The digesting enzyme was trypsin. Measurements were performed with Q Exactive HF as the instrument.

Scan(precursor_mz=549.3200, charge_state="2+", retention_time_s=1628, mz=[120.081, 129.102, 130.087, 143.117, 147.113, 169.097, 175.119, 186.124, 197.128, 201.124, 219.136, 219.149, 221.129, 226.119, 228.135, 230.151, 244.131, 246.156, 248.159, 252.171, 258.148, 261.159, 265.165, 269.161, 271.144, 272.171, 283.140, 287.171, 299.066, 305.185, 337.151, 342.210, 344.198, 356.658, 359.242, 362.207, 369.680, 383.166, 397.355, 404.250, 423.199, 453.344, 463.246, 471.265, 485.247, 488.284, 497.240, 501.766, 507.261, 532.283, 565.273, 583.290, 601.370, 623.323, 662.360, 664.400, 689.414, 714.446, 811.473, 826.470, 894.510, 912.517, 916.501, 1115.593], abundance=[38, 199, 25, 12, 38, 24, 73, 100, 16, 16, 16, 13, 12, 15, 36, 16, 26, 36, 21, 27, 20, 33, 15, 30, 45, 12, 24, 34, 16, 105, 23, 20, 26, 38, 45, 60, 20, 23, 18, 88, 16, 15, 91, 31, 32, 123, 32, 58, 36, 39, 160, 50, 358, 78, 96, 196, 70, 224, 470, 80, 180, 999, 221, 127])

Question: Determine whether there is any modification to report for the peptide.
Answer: No, none.

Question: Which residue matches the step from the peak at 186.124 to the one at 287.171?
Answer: The interval measures 101.047 and matches threonine (T), residue mass 101.048.

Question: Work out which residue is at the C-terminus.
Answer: Lysine, i.e. K.

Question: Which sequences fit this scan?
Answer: GKTFLFVGTK
Chance of being right: 0.99
Not ruled out: none close

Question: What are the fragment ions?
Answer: imm(F) (120.081) | y1-H2O+ (129.102) | y1-NH3+ (130.087) | y1+ (147.113) | b2-NH3+ (169.097) | b2+ (186.124) | y2-H2O+ (230.151) | y2+ (248.159) | int(FL) (261.159) | b3-H2O+ (269.161) | b3+ (287.171) | y3+ (305.185) | int(TFL-H2O) (344.198) | int(TFL) (362.207) | y4+ (404.250) | y6+ (664.400) | y7+ (811.473) | y8-H2O+ (894.510) | y8+ (912.517)
Likely co-fragmented peptide: HTGSVTM[+15.9949]SDIIEIAR (3+, m/z 549.28): y1+ (175.119) | y2+ (246.156) | y3+ (359.242) | b4+ (383.166) | y4+ (488.284) | y5+ (601.370) | y6+ (714.446)